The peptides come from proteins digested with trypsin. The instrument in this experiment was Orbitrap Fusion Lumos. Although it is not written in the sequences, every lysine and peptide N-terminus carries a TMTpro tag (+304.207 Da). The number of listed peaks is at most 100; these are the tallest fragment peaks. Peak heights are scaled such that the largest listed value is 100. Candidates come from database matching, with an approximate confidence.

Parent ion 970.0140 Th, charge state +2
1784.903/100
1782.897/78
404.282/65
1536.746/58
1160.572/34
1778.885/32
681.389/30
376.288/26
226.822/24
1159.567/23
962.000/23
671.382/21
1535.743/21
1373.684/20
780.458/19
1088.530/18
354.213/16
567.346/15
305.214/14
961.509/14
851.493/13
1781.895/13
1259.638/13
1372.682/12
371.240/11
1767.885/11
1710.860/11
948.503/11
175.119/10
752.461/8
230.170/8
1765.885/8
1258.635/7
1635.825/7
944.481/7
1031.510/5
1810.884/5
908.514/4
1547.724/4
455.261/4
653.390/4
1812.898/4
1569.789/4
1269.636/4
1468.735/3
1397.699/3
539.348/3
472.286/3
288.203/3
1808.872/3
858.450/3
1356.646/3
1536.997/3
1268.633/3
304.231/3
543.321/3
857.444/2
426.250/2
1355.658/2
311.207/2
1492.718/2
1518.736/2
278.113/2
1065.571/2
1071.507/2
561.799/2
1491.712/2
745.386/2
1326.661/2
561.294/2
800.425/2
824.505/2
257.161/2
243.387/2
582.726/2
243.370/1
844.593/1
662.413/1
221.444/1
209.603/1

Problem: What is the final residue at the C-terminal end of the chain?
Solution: R (arginine).

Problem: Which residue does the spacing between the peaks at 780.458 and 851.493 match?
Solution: The difference is 71.035, which corresponds to alanine (A), residue mass 71.037.

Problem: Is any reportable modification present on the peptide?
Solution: No, none to report.

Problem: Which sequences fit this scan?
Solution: VYNVAGSSGEGAATPVR [0.99]

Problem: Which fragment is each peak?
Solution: y(1) = 175.119 | y(2)-NH3 = 257.161 | int YN = 278.113 | whole tag = 305.214 | y(3)-NH3 = 354.213 | y(3) = 371.240 | a(1) = 376.288 | b(1) = 404.282 | y(4)-NH3 = 455.261 | y(4) = 472.286 | a(2) = 539.348 | y(5) = 543.321 | b(2) = 567.346 | a(3) = 653.390 | y(7) = 671.382 | b(3) = 681.389 | a(4) = 752.461 | b(4) = 780.458 | y(8) = 800.425 | b(5) = 851.493 | y(9) = 857.444 | b(6) = 908.514 | y(10) = 944.481 | y(11) = 1031.510 | y(12)-NH3 = 1071.507 | y(12) = 1088.530 | y(13) = 1159.567 | y(14) = 1258.635 | b(10) = 1268.633 | b(10) isotope = 1269.636 | y(15)-NH3 = 1355.658 | y(15) = 1372.682 | y(15) isotope = 1373.684 | y(16) = 1535.743